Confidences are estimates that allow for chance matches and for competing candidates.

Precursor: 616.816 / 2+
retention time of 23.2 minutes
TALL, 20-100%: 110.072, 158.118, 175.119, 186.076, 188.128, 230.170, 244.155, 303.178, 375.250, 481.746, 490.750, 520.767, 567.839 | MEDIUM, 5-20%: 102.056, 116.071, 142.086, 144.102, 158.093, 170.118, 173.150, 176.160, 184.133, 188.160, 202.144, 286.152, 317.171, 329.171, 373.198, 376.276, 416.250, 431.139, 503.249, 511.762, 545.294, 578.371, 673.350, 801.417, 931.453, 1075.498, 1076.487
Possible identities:
#1 (tmt)-WEQAGEQR (confident)
Modifications: a TMT 6/10/11-plex tag on the N-terminus
Molecular formula: C50[13C]4H82N15[15N]O17
Theoretical neutral mass: 1231.6148 Da
Explained intensity: 25%
Bonds covered: 6 of 7
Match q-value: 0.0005
Protein: Nestin (Nes, Q6P5H2)
Taxon: Mus musculus
Measured neutral mass: 1231.617 Da
Explained peaks:
mz,ion
175.119,y1
303.178,y2
416.250,b1
545.294,b2
673.350,b3
801.417,b5
158.093,y1-17
286.152,y2-17
102.056,imm. E
230.170,cleaved tag

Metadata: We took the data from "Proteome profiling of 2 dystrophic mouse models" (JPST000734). Organism: Mus musculus. Recorded for this sample: strain: C57BL/6 background; material: tibialis anterior muscle; health: mixed: healthy and Duchenne muscular dystrophy models; multiplexed genotypes: wild type, mdx, mdx52 (3 mice each); fraction: IEF fraction 45. The proteins had been digested by trypsin. Data were collected with HCD fragmentation on Q Exactive.